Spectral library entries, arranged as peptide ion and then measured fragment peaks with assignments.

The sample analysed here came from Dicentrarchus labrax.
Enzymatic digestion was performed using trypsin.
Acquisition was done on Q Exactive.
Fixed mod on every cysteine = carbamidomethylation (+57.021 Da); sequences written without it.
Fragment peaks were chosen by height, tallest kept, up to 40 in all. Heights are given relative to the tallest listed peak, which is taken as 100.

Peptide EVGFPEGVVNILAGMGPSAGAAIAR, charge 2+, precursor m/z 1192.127
175.119: 16.4 (y1)
201.123: 11.2 (a2)
211.107: 14.4 (b2-H2O)
227.102: 27.1 (internal-PE)
229.119: 9.0 (b2)
246.156: 11.8 (y2)
268.129: 8.8 (b3-H2O)
284.124: 34.5 (internal-PEG)
286.139: 19.8 (b3)
301.150: 9.0
355.197: 26.7
361.198: 8.3
383.192: 37.1 (internal-PEGV)
387.202: 11.8
405.212: 11.2
415.197: 8.0 (b4-H2O)
454.265: 7.2
482.261: 18.9 (internal-PEGVV)
558.335: 13.1 (y6)
579.276: 8.4
596.304: 22.2 (internal-PEGVVN)
689.373: 7.4
709.387: 24.2
797.381: 9.2 (b8-H2O)
813.457: 30.9 (y9)
815.392: 11.1 (b8)
870.478: 66.5 (y10)
976.024: 9.1 (y21++)
1001.518: 21.4 (y11)
1058.540: 96.5 (y12)
1118.552: 8.0
1123.578: 7.4 (b11-H2O)
1129.577: 92.7 (y13)
1242.661: 100.0 (y14)
1355.745: 23.4 (y15)
1469.788: 60.8 (y16)
1568.856: 56.3 (y17)
1661.738: 10.3
1724.948: 21.2 (y19)
1951.044: 43.1 (y21)
Conf.: confident

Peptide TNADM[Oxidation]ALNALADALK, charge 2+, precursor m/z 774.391
114.092: 37.5
120.081: 18.5
129.103: 45.7 (y1-H2O)
130.066: 15.9
130.087: 20.7 (y1-NH3)
142.086: 20.2
147.113: 43.2 (y1)
159.092: 19.9
216.098: 47.8 (b2)
257.113: 19.8
300.156: 17.9 (internal-LAD)
328.150: 72.9
331.234: 18.2 (y3)
333.193: 21.0
334.106: 10.3 (internal-ADM[Oxidation])
385.136: 10.6 (b4-NH3)
434.240: 17.1
446.261: 15.9 (y4)
461.251: 29.3
475.219: 31.7
505.277: 17.4
505.720: 28.8
517.298: 17.7 (y5)
525.693: 10.4
542.220: 12.5
544.239: 10.9
551.224: 44.1
560.229: 49.6
589.238: 12.9
589.740: 14.0
630.382: 12.8 (y6)
641.197: 11.5
659.206: 16.8
665.308: 11.2
701.419: 28.4 (y7)
815.462: 50.8 (y8)
928.544: 30.4 (y9)
999.585: 27.6 (y10)
1082.620: 11.3 (y11-CH4SO)
1139.520: 100.0
Conf.: confident

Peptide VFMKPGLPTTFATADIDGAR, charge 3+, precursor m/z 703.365
147.113: 14.2
155.081: 16.0 (internal-PG)
171.113: 15.5 (internal-GL)
173.092: 10.8 (internal-AT)
175.119: 30.7 (y1)
181.097: 10.7
185.128: 11.3
199.144: 36.7
201.124: 13.1
219.149: 53.6 (a2)
221.128: 12.2 (internal-TF-CO)
227.139: 19.9
230.114: 12.4
231.097: 11.2
247.144: 36.9 (b2)
249.123: 12.0 (internal-TF)
260.142: 18.0 (internal-MK)
264.134: 19.9
268.166: 20.7 (internal-PGL)
282.144: 23.8 (internal-PTT-H2O)
300.155: 15.8 (internal-PTT)
303.178: 94.5 (y3)
396.261: 19.5 (internal-KPGL)
418.204: 21.2 (y4)
436.696: 20.2
474.219: 15.8
510.274: 10.3
531.289: 54.9 (y5)
646.315: 52.8 (y6)
717.352: 57.1 (y7)
773.437: 42.6 (b7)
818.399: 100.0 (y8)
871.424: 19.4 (y9-H2O)
889.436: 75.5 (y9)
983.470: 17.1
1036.506: 27.2 (y10)
1054.577: 11.7 (b10-H2O)
1082.535: 12.2
1137.554: 11.6 (y11)
1181.604: 22.7
Conf.: confident

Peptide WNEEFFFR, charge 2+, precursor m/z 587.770
84.045: 10.4 (imm(E-H2O))
84.081: 5.5
86.097: 57.6
101.072: 8.4
102.055: 8.1 (imm(E))
110.072: 7.9
114.092: 10.5
120.081: 39.6 (imm(F))
129.102: 10.7
130.065: 25.2
130.086: 7.1
132.081: 17.8
136.076: 11.5
159.092: 100.0 (imm(W))
170.060: 49.0
175.119: 35.3 (y1)
187.087: 10.8
214.097: 17.7
221.129: 22.3
239.082: 6.8
244.112: 5.9
249.124: 23.1
284.103: 28.4 (b2-NH3)
289.134: 10.1
305.160: 8.0 (y2-NH3)
306.160: 5.7
317.128: 6.6
322.187: 11.4 (y2)
396.118: 10.8
469.256: 19.2 (y3)
497.168: 8.5
600.313: 8.5
616.324: 33.8 (y4)
700.354: 9.2
713.399: 11.5
745.368: 20.4 (y5)
841.455: 11.2
874.410: 22.9 (y6)
971.424: 7.4 (y7-NH3)
988.448: 16.0 (y7)
Conf.: confident